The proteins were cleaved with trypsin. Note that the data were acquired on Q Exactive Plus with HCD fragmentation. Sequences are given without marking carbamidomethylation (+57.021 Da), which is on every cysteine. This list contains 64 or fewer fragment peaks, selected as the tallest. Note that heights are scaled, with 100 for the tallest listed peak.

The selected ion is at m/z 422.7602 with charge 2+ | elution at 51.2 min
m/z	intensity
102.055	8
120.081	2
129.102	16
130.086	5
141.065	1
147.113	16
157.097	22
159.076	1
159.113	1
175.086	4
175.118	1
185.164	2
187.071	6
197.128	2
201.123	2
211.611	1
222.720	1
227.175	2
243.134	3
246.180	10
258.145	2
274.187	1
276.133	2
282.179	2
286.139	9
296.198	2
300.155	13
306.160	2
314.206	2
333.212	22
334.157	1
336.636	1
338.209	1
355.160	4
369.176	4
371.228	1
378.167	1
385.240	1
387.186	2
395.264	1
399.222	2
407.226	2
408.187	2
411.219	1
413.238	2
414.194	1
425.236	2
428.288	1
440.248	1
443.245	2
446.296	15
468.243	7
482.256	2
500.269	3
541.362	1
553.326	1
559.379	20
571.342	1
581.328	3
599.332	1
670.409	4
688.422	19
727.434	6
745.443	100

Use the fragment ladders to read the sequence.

From precursor m/z 422.7602 and charge 2+, the neutral mass comes to 843.506 Da.

Reading from the C-terminal end, the y series starts at water plus a proton (19.018):
y1 147.113: +128.095 = K
y2 246.180: +99.067 = V
y3 333.212: +87.032 = S
y4 446.296: +113.084 = L/I
y5 559.379: +113.083 = L/I
y6 688.422: +129.043 = E
y7 745.443: +57.021 = G
Intact peptide (MH+) less the final y ion: 99.07 = V

Beginning at a proton (1.007), read the b ions from the N-terminus:
b(n) 157.097: +156.090 = possibly R, or G + V (order not shown)
b(n) 286.139: +129.042 = E
b(n) 399.222: +113.083 = L/I
b(n) 599.332: +200.110 = possibly L/I + S, or T + V (order not shown)
From the final b ion to the whole peptide (MH+ minus water): 227.17 = possibly K + V (order not shown)

VGELLSVK, calculated mass 843.507 Da, is the peptide that was matched. Telling L from I takes more than these masses.

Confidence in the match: 99%
Peak labels: 102.055 imm. E; 129.102 a2; 130.086 y1-17; 147.113 y1; 157.097 b2; 159.076 int(GE-28); 187.071 int(GE); 201.123 int(LS); 227.175 int(LL); 243.134 int(EL); 246.180 y2; 258.145 a3; 286.139 b3; 296.198 int(LLS-18); 300.155 int(GEL); 314.206 int(LLS); 333.212 y3; 371.228 a4; 399.222 b4; 413.238 int(GELL); 428.288 y4-18; 443.245 int(ELLS); 446.296 y4; 559.379 y5; 571.342 a6; 581.328 b6-18; 599.332 b6; 670.409 y6-18; 688.422 y6; 727.434 y7-18; 745.443 y7